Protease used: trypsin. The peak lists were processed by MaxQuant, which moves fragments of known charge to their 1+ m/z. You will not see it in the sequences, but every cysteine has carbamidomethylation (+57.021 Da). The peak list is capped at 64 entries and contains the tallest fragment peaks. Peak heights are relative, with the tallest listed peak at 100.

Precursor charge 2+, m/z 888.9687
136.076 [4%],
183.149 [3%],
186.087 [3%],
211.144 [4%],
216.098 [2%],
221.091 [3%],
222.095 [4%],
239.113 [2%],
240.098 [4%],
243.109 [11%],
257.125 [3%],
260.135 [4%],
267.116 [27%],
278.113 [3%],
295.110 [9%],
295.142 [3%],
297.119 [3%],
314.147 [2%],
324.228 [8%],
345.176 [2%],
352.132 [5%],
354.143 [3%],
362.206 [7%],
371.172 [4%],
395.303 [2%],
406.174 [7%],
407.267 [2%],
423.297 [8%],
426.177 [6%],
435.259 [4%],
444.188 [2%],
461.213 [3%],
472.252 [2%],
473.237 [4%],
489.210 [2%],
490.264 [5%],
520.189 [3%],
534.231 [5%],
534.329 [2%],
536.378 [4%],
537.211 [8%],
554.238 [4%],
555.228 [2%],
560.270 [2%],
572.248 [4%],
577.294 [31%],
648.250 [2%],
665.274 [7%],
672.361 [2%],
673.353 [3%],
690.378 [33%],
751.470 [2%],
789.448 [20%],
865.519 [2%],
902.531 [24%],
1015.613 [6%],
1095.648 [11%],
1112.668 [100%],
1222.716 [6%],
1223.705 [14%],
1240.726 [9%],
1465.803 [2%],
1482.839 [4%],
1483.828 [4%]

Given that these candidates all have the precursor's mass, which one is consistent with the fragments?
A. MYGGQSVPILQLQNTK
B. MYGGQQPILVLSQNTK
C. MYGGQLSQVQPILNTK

Candidate B, MYGGQQPILVLSQNTK. Matched ions (b and y): 7 for A, 14 for B and 6 for C.

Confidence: 99%
Fragment ions: immonium Y at 136.076; internal PI-CO at 183.149; internal GQ at 186.087; internal PI at 211.144; internal SQ at 216.098; internal YG at 221.091; internal QN at 243.109; internal QQ at 257.125; a2 at 267.116; internal YGG at 278.113; b2 at 295.110; internal GQQ at 314.147; internal PIL at 324.228; y3-NH3 at 345.176; b3 at 352.132; y3 at 362.206; internal YGGQ at 406.174; internal PILV at 423.297; y4-H2O at 472.252; y4-NH3 at 473.237; y4 at 490.264; b5-NH3 at 520.189; internal PILVL at 536.378; b5 at 537.211; y5-NH3 at 560.270; y5 at 577.294; b6-NH3 at 648.250; b6 at 665.274; y6-H2O at 672.361; y6-NH3 at 673.353; y6 at 690.378; y7 at 789.448; y8 at 902.531; y9 at 1015.613; y10-NH3 at 1095.648; y10 at 1112.668; y11-H2O at 1222.716; y11-NH3 at 1223.705; y11 at 1240.726; y14-NH3 at 1465.803; y14 at 1482.839